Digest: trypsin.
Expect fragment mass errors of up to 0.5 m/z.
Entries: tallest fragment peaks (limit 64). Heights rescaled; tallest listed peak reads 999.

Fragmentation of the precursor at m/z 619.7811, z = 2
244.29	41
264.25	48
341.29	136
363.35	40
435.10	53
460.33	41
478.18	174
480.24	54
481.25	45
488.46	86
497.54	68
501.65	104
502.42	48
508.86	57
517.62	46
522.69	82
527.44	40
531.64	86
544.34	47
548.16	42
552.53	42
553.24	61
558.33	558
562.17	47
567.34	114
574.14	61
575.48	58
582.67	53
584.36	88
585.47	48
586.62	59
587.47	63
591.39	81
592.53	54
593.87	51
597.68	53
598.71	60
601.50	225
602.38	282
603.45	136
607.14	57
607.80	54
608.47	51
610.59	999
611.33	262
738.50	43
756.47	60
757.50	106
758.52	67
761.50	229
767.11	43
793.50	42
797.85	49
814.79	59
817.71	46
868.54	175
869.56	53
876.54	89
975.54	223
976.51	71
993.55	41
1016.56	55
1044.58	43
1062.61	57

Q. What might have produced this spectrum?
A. VSEGQM(ox)IDVSAS [very strong]

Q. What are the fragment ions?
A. y3 (264.25), y4 (363.35), y5 (478.18), y6 (591.39), y7 (738.50), b7 (761.50), b8 (876.54), b9 (975.54), b10 (1062.61), y5-H2O (460.33), b10-H2O (1044.58), p-H2O++ (610.59), b9 isotope (976.51)

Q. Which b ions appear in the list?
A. b7, b8, b9 and b10.

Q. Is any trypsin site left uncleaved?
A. Count: 0.